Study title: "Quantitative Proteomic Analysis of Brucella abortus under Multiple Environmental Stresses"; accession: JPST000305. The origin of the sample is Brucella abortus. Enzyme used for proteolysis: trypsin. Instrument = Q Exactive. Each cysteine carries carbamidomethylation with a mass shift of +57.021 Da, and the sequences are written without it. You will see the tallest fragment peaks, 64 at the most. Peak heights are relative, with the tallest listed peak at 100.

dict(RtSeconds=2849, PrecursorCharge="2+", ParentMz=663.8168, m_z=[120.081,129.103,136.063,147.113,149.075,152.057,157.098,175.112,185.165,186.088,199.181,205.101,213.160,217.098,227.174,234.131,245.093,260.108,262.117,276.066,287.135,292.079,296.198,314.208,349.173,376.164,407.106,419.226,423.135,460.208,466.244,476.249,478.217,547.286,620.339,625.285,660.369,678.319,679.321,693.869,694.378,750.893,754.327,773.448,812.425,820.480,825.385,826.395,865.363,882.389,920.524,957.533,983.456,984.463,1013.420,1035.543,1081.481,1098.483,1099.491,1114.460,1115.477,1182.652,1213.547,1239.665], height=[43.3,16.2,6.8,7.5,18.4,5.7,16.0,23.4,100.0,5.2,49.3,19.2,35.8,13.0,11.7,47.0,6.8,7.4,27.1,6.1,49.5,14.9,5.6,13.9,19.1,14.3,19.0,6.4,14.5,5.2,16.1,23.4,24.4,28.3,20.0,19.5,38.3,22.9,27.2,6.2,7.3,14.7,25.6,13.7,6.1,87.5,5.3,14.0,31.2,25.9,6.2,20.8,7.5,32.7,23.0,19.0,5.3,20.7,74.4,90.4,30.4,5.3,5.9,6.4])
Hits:
#1 LVTMQEFEDSK	0.99
Chemical formula: C57H91N13O21S | Precursor error: +1.3 ppm | Matched intensity: 28% | Backbone bonds with an ion: 9 of 10 | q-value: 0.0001 | From protein: ATP-dependent zinc metalloprotease FtsH (ftsH, Q57BI9) | Organism: Brucella abortus
Identified fragments: {"a2": 185.165, "F immonium": 120.081, "b2": 213.160, "y7-17": 865.363, "y7": 882.389, "y6": 754.327, "y4": 478.217, "y8": 1013.420, "y5": 625.285, "y3": 349.173, "y1-18": 129.103, "b3": 314.208, "y1": 147.113, "y10": 1213.547, "b3-18": 296.198, "y4-18": 460.208}
Likely co-fragmented peptide: LIDGTFPDYQR (2+, m/z 662.83): b2 227.174, y3 466.244, y5 678.319, y8 983.456, y9 1098.483